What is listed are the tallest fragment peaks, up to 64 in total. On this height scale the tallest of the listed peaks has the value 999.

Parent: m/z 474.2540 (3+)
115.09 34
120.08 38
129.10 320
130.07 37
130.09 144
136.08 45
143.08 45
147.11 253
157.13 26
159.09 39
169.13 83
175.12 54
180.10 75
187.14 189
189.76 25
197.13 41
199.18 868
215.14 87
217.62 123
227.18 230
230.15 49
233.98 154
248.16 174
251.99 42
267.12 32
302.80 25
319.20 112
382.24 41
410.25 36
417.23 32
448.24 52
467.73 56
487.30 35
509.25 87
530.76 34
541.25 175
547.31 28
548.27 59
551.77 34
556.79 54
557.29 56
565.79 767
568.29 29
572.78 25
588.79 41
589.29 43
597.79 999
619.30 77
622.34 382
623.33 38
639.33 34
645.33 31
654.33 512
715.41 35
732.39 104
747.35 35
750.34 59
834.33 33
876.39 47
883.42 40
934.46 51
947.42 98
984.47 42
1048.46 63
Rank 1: LLLM[+15.9949]SRNEEATK, 0.99
Molecular formula: C59H105N17O21S; Error: +0.7 ppm; Bond coverage: 8 of 11; Protein: RNA-binding protein FXR2 (Fxr2, Q9WVR4); Measured neutral mass: 1419.740 Da
Identified fragments: 129.10 is y1-H2O, 130.09 is y1-NH3, 147.11 is y1, 199.18 is a2, 227.18 is b2, 230.15 is y2-H2O, 248.16 is y2, 319.20 is y3, 448.24 is y4, 467.73 is y8++, 487.30 is b4, 509.25 is y9-CH4SO++, 541.25 is y9++, 551.77 is b9++, 565.79 is y10-CH4SO++, 588.79 is y10-H2O++, 589.29 is y10-NH3++, 597.79 is y10++, 622.34 is y11-CH4SO++, 645.33 is y11-H2O++, 654.33 is y11++, 934.46 is y8

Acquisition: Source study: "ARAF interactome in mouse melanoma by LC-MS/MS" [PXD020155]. Sample: Mus musculus. Sample conditions: strain: NRAS-mutated mouse melanoma cells; material: cultured melanoma cells; medium: HAM F-12 with 10% fetal bovine serum; extract: anti-ARAF immunoprecipitation, on-bead tryptic digest. The digesting enzyme was trypsin. Instrument used: Q Exactive HF-X. Fragmentation used: HCD.